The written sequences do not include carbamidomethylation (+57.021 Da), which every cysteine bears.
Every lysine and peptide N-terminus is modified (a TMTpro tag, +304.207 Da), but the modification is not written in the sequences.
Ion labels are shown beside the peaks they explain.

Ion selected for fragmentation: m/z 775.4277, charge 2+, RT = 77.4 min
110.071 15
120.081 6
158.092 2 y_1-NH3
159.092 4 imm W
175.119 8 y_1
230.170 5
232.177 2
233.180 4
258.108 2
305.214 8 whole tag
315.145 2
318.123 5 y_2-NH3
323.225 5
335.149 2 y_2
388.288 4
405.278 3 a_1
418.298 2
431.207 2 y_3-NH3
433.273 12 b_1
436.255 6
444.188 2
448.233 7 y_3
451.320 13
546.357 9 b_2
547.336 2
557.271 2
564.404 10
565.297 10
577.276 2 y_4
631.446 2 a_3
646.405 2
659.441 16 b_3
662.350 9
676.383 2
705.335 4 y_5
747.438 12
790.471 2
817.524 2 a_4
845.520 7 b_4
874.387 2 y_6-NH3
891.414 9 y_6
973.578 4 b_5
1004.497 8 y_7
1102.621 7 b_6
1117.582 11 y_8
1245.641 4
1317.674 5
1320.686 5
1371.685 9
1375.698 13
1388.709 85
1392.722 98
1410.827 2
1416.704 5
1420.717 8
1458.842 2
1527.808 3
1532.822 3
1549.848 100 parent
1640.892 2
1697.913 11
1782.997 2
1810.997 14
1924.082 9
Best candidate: QLLWQELCR, almost certain, 99%
Monoisotopic mass: 1548.8407 Da | Matched intensity: 37% | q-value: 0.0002

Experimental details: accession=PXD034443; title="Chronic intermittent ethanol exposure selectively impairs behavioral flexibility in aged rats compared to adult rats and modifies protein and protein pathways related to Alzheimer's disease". Origin (species): Rattus norvegicus. Experimental condition: material: hippocampus; time: aged (70 weeks old at start); tmt mix: ethanol gavage and water gavage rats; fraction: 11. Cleaved with trypsin. Run on Q Exactive HF.